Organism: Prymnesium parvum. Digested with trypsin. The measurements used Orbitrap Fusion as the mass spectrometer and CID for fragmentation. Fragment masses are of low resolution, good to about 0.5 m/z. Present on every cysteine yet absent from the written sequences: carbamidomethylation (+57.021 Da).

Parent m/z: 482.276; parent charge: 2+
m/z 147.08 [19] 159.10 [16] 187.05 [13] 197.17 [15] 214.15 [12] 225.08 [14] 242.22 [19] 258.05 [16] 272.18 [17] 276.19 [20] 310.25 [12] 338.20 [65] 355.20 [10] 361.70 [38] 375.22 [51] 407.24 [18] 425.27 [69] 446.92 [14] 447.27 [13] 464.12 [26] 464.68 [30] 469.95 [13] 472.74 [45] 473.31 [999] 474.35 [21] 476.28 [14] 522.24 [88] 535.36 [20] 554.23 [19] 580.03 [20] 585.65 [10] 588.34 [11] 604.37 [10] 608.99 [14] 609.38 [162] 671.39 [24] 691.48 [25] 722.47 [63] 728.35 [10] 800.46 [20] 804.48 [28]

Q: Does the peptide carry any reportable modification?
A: No, none to report.

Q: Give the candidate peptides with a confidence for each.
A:
  QLLSFVEK [very strong]

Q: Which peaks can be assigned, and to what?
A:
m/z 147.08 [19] [none] 159.10 [16] [none] 187.05 [13] [none] 197.17 [15] [none] 214.15 [12] [none] 225.08 [14] [none] 242.22 [19] [none] 258.05 [16] [none] 272.18 [17] [none] 276.19 [20] [y2] 310.25 [12] [none] 338.20 [65] [b3-17] 355.20 [10] [none] 361.70 [38] [y6(2+)] 375.22 [51] [y3] 407.24 [18] [none] 425.27 [69] [b4-17] 446.92 [14] [none] 447.27 [13] [none] 464.12 [26] [none] 464.68 [30] [none] 469.95 [13] [none] 472.74 [45] [none] 473.31 [999] [precursor-18(2+)] 474.35 [21] [none] 476.28 [14] [none] 522.24 [88] [y4] 535.36 [20] [none] 554.23 [19] [none] 580.03 [20] [none] 585.65 [10] [none] 588.34 [11] [none] 604.37 [10] [none] 608.99 [14] [none] 609.38 [162] [y5] 671.39 [24] [b6-17] 691.48 [25] [none] 722.47 [63] [y6] 728.35 [10] [none] 800.46 [20] [b7-17] 804.48 [28] [none]

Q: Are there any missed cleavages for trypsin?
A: Missed sites: 0.

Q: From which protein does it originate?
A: W2 domain-containing protein (AB1Y20_014881, A0AB34JYS4), residues 323 to 330.

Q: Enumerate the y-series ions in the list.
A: y2, y3, y4, y5 and y6.

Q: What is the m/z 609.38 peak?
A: The peak at m/z 609.38 comes from y5, that is, the last 5 residues (SFVEK), charge 1+.